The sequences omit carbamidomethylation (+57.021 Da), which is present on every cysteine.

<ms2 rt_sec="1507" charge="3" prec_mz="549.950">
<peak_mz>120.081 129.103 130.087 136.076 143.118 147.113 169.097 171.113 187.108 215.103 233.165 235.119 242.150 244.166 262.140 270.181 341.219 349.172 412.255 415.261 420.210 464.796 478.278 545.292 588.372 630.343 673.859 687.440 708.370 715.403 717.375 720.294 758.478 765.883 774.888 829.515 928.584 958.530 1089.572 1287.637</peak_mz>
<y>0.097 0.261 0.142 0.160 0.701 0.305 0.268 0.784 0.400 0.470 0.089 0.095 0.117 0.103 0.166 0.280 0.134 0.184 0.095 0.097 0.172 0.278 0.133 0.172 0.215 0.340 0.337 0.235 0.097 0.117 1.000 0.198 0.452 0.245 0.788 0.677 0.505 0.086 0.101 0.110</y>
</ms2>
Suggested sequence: VDSSGLMSRPVVASDK 99%
Modified residues: none
Chemical formula: C68H118N20O25S
Calculated monoisotopic mass: 1646.8298 Da
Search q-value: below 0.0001
Residues the ladder does not order: G5-L6, S8-R9, P10-V12
Labelled peaks:
129.10	y1-H2O
130.09	y1-NH3
147.11	y1
187.11	a2
215.10	b2
262.14	y2
349.17	y3
420.21	y4
545.29	y10^2+
630.34	y12^2+
673.86	y13^2+
708.37	y14-H2O^2+
715.40	y7
717.38	y14^2+
765.88	y15-H2O^2+
774.89	y15^2+
958.53	y9
1089.57	y10
Likely co-fragmented peptide: AVVAAVAELKK, charge 2, m/z 549.85; its peaks: b2 171.11, b3 270.18, b4 341.22, b5 412.26, y5 588.37, y6 687.44, y7 758.48, y8 829.52, y9 928.58

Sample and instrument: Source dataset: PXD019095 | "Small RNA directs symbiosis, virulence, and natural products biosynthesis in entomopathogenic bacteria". Species sampled: Photorhabdus laumondii. Enzyme used for proteolysis: trypsin. Spectra were acquired on Q Exactive.